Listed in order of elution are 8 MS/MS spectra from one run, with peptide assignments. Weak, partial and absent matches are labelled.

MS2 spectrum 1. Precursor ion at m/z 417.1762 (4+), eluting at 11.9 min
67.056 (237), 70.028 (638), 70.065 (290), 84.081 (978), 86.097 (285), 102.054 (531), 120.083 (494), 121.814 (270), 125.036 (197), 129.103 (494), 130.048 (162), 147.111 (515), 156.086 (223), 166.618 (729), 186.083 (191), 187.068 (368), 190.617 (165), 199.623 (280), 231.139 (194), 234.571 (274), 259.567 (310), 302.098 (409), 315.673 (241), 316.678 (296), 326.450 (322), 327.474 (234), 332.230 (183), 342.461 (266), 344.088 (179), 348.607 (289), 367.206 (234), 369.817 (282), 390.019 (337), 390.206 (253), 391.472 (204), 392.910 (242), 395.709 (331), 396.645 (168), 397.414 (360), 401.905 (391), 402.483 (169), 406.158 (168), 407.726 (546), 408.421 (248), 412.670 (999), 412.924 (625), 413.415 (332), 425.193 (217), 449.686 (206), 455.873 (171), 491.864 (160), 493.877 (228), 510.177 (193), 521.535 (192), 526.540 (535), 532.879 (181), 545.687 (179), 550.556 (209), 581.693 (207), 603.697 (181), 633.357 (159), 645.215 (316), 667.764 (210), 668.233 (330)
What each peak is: none
Possible identities: unknown
Measured neutral mass: 1664.676 Da

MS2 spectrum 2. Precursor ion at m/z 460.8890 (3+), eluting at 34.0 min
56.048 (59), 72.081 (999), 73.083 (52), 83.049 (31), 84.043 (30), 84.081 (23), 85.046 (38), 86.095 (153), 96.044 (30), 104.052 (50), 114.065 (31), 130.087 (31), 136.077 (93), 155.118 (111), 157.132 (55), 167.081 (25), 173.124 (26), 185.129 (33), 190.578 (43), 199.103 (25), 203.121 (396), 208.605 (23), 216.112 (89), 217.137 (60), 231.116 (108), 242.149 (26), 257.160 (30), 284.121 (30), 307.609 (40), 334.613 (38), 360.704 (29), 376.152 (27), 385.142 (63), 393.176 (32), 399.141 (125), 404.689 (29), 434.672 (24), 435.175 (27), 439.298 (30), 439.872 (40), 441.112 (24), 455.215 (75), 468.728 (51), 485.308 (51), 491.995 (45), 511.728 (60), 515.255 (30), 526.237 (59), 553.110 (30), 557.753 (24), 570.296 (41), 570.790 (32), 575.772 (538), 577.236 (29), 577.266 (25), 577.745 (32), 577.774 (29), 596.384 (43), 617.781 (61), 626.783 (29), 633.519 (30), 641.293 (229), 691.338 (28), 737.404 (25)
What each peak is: none
Possible identities: no peptide assigned
Measured neutral mass: 1379.645 Da

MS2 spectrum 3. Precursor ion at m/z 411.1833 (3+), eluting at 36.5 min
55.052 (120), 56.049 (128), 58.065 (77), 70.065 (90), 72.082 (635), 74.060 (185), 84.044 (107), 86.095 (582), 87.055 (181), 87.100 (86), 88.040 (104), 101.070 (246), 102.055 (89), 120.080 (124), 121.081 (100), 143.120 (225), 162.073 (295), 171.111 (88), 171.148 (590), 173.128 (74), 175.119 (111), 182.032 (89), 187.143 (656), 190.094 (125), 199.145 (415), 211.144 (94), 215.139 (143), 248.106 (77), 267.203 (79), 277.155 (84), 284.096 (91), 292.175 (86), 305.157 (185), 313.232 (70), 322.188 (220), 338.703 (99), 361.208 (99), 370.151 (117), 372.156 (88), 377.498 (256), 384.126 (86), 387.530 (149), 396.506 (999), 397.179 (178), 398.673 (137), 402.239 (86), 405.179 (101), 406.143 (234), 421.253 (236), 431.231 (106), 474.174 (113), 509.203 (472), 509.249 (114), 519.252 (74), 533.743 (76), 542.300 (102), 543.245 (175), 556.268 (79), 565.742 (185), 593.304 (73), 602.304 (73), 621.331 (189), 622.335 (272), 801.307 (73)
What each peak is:
175.119 y1 +R
322.188 y2 +F
421.253 y3 +V
593.304 y5 +GD
509.203 y9^2
565.742 y10^2 +L
377.498 y10^3
215.139 b2 +TL
305.157 y2-17
519.252 y4-17
74.060 a1
187.143 a2
405.179 precursor-18^3
72.082 V immonium
84.044 E-18 immonium
86.095 L/I immonium
88.040 D immonium
102.055 E immonium
120.080 F immonium
87.100 L/I immonium isotope
Possible identities:
* TLADAEGDVFR plus a calcium ion in place of two protons (+37.947 Da), site not determined 0.90
Protein's organism: Homo sapiens | Measured neutral mass: 1230.528 Da

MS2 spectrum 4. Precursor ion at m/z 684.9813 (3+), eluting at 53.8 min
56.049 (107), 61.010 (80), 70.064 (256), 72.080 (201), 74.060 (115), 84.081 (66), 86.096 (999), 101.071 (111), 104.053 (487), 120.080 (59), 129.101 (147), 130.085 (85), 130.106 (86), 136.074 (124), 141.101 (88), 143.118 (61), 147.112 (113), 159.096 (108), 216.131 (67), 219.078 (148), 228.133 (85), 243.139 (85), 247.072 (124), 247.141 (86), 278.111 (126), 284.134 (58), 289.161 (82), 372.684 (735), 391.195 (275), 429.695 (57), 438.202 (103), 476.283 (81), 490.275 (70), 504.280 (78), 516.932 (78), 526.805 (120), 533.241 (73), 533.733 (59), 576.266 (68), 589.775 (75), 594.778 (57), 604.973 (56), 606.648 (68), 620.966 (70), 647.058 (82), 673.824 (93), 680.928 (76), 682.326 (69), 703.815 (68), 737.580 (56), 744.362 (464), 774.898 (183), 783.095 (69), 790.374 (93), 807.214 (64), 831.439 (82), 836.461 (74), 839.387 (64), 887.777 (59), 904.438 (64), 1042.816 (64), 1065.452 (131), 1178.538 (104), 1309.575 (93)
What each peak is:
289.161 y2 +NR
576.266 y5 +ATD
744.362 y7 +PA
372.684 y7^2
438.202 y8^2 +M
790.374 y14^2
247.072 b2 +DM
1065.452 b9
1178.538 b10 +I
1309.575 b11 +M
429.695 y8-17^2
219.078 a2
228.133 int(NL)
70.064 P immonium
74.060 T immonium
86.096 L/I immonium
104.053 M immonium
Possible identities:
* DMNLTLEPEIMPAATDNR and a sodium ion in place of a proton (+21.982 Da), position not fixed by the fragments 0.40
* anything else 0.60
Measured neutral mass: 2051.922 Da

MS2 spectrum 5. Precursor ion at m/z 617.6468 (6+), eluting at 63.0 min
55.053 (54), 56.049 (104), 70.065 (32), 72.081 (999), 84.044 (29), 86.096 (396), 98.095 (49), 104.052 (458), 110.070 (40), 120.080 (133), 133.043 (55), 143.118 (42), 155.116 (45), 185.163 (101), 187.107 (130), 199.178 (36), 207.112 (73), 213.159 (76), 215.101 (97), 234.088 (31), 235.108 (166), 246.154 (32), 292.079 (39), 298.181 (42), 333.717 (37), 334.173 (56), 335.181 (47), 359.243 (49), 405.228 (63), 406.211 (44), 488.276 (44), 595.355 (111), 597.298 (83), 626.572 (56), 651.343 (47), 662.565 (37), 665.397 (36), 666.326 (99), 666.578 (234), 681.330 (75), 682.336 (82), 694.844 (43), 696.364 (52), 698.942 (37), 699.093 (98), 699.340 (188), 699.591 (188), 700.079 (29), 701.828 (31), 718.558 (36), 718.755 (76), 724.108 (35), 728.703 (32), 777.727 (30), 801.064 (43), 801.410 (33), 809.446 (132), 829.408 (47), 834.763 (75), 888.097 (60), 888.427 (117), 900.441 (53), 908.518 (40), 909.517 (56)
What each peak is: none
Possible identities: not identified
Measured neutral mass: 3699.837 Da

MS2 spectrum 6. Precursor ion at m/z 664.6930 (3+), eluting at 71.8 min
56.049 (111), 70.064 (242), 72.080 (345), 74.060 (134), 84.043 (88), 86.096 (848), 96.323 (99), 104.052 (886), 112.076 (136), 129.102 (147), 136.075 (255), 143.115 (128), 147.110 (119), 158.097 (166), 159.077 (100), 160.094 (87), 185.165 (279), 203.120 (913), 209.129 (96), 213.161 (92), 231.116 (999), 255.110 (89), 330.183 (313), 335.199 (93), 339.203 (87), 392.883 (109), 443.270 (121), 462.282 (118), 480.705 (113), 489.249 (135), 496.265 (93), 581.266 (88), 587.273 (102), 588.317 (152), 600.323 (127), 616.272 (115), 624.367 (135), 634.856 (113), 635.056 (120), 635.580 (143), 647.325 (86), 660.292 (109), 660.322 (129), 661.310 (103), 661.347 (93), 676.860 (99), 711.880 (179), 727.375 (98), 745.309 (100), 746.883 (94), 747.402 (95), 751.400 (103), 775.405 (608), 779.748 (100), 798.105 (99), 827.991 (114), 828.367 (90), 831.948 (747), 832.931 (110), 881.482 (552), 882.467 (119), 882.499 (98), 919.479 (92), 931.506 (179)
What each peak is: none
Possible identities: no reliable match
Measured neutral mass: 1991.057 Da

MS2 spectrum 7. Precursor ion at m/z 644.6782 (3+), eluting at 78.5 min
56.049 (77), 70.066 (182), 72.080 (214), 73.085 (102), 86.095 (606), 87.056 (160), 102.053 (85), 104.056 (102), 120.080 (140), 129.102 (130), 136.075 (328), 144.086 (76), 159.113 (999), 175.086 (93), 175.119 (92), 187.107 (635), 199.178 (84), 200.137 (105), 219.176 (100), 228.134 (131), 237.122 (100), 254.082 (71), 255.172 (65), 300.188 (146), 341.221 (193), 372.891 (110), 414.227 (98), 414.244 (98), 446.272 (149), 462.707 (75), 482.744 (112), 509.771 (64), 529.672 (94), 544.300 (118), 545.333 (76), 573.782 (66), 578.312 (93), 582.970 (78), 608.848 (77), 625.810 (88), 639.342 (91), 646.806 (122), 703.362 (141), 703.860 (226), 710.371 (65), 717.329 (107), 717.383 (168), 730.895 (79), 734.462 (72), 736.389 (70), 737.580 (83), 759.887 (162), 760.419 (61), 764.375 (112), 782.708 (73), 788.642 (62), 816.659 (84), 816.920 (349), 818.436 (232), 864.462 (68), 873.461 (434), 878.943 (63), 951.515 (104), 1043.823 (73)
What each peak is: none
Possible identities: no reliable match
Measured neutral mass: 1931.013 Da

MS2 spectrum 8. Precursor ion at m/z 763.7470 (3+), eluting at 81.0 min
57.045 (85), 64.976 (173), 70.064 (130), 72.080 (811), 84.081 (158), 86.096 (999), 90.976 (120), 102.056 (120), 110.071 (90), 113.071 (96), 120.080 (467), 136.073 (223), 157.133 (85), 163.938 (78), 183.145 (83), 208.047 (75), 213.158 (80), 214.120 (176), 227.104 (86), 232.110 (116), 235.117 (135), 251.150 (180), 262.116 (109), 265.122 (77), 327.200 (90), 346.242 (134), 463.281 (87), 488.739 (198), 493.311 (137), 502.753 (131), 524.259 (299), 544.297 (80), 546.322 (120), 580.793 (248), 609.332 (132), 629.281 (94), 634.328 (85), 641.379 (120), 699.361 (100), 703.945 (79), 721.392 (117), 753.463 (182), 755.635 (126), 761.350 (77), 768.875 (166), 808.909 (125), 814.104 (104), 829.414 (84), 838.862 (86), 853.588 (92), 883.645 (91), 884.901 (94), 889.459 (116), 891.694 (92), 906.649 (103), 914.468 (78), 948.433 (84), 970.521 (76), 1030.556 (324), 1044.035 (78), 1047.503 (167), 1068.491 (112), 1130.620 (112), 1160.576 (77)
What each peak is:
346.242 y3 +K[+14.0157]GK
493.311 y4 +F
753.463 y6 +IF
1030.556 y8 +NY
629.281 b5
829.414 b7 +TV
488.739 b8^2 +F
1047.503 b9 +A
524.259 b9^2
1160.576 b10 +L
580.793 b10^2
768.875 b13^2 +VNY
102.056 a1
213.158 int(LV)
327.200 int(LVN)
72.080 V immonium
84.081 K-17 immonium
86.096 L/I immonium
120.080 F immonium
136.073 Y immonium
Possible identities:
* ELDRDTVFALVNYIFFK[+14.0157]GK 0.80
* ELDRDTVFALVNYIFFKGK[+14.0157] 0.10
Too few site-determining ions to place the modification firmly.
Protein's organism: Homo sapiens | Measured neutral mass: 2288.219 Da

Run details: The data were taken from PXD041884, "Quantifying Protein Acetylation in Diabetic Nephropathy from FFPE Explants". The sample is from Homo sapiens. The study tests whether lysine acetylation and protein abundance differ in formalin-fixed paraffin-embedded kidney explant tissue from patients with diabetic kidney disease (n=5) compared with non-diabetic donors (n=7). Total proteome and acetyl-lysine immunoprecipitated peptides were profiled. The deposited runs are group-pooled samples acquired in MS/MS mode to build the peptide identification library. FFPE curls deparaffinized with heptane, proteins extracted with Qproteome FFPE kit plus sonication, urea tryptic digestion, Sep-Pak cleanup, acetyl-Lys immunoprecipitation; reversed-phase LC on Agilent 6550 Q-TOF, positive mode, data-dependent CID MS/MS for library, MS-only for quantitation. Recorded for this sample: material: kidney explant tissue (formalin-fixed paraffin-embedded); clinical group: non-diabetic control. The digest was prepared with trypsin. Measured on 6550 iFunnel Q-TOF LC/MS (CID).